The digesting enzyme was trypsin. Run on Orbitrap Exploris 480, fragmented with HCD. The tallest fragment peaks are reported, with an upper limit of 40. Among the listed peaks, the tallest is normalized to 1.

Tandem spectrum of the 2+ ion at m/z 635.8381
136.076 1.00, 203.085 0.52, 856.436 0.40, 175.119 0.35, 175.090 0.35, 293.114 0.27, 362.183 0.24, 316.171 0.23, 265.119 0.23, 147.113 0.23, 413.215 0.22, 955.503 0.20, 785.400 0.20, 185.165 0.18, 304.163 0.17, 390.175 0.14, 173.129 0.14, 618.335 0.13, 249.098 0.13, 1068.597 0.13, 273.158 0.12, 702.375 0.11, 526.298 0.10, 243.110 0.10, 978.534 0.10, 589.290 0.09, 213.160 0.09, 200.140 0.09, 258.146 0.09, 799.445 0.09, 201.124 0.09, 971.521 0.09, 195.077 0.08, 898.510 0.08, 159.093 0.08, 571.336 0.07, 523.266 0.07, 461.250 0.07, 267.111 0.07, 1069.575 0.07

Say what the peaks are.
[(147.113, "y(1)"), (413.215, "y(3)"), (526.298, "y(4)"), (785.400, "y(6)"), (856.436, "y(7)"), (955.503, "y(8)"), (1068.597, "y(9)"), (203.085, "b(2)"), (316.171, "b(3)"), (258.146, "y(2)-H2O"), (175.090, "a(2)")]

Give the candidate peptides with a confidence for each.
AMLVAMQLHEK
Posterior probability: 99%